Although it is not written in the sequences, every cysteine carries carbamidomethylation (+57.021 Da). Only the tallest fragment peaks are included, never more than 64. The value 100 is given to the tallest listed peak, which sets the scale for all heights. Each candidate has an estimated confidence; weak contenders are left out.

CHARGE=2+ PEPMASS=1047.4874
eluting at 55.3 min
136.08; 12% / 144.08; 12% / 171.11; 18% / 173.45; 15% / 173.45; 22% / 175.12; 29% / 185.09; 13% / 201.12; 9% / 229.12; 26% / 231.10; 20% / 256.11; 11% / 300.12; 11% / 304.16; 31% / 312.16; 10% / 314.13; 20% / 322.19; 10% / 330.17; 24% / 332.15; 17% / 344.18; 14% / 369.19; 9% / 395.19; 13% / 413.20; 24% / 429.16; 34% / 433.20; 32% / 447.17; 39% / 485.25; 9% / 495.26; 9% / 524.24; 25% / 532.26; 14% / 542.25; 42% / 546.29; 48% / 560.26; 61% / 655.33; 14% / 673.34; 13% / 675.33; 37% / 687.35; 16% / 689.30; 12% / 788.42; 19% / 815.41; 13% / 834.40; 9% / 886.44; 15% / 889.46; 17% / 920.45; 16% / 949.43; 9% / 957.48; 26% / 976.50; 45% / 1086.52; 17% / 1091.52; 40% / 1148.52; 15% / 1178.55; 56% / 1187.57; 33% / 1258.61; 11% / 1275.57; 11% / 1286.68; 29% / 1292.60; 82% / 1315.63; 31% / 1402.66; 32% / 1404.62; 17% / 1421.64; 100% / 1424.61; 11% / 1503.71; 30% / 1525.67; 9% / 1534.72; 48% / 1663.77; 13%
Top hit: IDTTEIENSDSTLELEER
How sure: 0.99
Modifications: none
Molecular formula: C85H140N22O39
Calculated monoisotopic mass: 2092.9648 Da
Error: -2.2 ppm
Bond coverage: 16 of 17
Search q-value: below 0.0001
Protein match: Recombinase-like protein (SMUL_0140, A0AA86AKU3)
Order not fixed by the main ion series: I1-D2
Peaks accounted for: y1 +R = 175.12 | y2 +E = 304.16 | y3 +E = 433.20 | y4 +L = 546.29 | y5 +E = 675.33 | y6 +L = 788.42 | y7 +T = 889.46 | y8 +S = 976.50 | y9 +D = 1091.52 | y10 +S = 1178.55 | y11 +N = 1292.60 | y12 +E = 1421.64 | y13 +I = 1534.72 | y14 +E = 1663.77 | b2 +ID = 229.12 | b3 +T = 330.17 | b5 +TE = 560.26 | b6 +I = 673.34 | y11-NH3 = 1275.57 | y12-NH3 = 1404.62 | b3-H2O = 312.16 | b4-H2O = 413.20 | b5-H2O = 542.25 | b6-H2O = 655.33 | a2 = 201.12 | a5 = 532.26 | internal TE = 231.10 | internal TTE-H2O = 314.13 | internal TTE = 332.15 | internal TEI = 344.18 | internal DTTE = 447.17
Probable second peptide in the scan: AVIGSYTSGATEAAQTTYFR, 2+, precursor 1047.51. Ions: b2 = 171.11 | y2 = 322.19 | y3 = 485.25 | y5 = 687.35 | y6 = 815.41 | y7 = 886.44 | y8 = 957.48 | y9 = 1086.52 | y10 = 1187.57 | y11 = 1258.61 | y12 = 1315.63 | y13 = 1402.66 | y14 = 1503.71

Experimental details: The study covers Sulfurospirillum multivorans and Sulfurospirillum cavolei NBRC 109482. Sample details: material: cells; extract: crude extract, short SDS gel cleanup. Cleavage enzyme: trypsin. The instrument was Orbitrap Fusion, and the fragmentation method was HCD.